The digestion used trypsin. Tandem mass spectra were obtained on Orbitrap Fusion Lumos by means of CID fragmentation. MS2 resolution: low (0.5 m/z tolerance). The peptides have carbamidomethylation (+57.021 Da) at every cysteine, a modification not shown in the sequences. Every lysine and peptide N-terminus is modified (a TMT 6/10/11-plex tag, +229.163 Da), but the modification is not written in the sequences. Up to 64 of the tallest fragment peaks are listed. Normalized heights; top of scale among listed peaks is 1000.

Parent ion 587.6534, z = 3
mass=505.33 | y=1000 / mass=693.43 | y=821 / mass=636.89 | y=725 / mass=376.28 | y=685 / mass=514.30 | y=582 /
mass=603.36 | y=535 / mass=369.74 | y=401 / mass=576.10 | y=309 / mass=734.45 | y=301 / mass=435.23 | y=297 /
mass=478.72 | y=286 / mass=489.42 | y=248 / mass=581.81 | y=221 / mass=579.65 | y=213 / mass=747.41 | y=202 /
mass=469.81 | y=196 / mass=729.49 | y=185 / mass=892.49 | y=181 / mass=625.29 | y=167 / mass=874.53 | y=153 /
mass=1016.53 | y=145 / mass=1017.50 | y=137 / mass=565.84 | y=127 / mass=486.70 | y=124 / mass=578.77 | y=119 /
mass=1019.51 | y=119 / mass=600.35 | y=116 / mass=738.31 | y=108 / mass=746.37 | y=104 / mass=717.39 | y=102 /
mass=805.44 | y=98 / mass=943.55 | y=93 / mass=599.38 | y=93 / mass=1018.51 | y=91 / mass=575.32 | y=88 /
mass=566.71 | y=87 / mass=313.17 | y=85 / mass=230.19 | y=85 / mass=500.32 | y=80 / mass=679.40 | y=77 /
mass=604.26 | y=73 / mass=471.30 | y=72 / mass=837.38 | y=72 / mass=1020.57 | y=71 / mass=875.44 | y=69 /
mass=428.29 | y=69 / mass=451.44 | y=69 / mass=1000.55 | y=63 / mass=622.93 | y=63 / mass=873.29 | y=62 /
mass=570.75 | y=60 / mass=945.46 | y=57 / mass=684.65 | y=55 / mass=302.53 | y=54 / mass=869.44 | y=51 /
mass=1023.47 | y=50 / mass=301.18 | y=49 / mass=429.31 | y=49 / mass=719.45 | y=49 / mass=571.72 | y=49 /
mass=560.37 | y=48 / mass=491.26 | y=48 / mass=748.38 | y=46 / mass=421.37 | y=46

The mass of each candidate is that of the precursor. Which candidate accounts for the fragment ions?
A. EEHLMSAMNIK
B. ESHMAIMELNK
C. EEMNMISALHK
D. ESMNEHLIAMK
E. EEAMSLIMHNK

A fits best. The counts of b and y ions that match are 19 for A, 5 for B, 4 for C, 5 for D and 3 for E.

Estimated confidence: 0.99
Ions assigned: 376.28: y1; 489.42: y2; 603.36: y3; 734.45: y4; 805.44: y5; 892.49: y6; 1023.47: y7; 625.29: b3; 313.17: b3²⁺; 738.31: b4; 369.74: b4²⁺; 869.44: b5; 435.23: b5²⁺; 478.72: b6²⁺; 514.30: b7²⁺; 579.65: b8²⁺; 636.89: b9²⁺; 693.43: b10²⁺; 471.30: y2-H2O; 717.39: y4-NH3; 874.53: y6-H2O; 469.81: b6-H2O²⁺; 505.33: b7-H2O²⁺; 570.75: b8-H2O²⁺; 581.81: precursor-H2O³⁺; 604.26: y3 M+1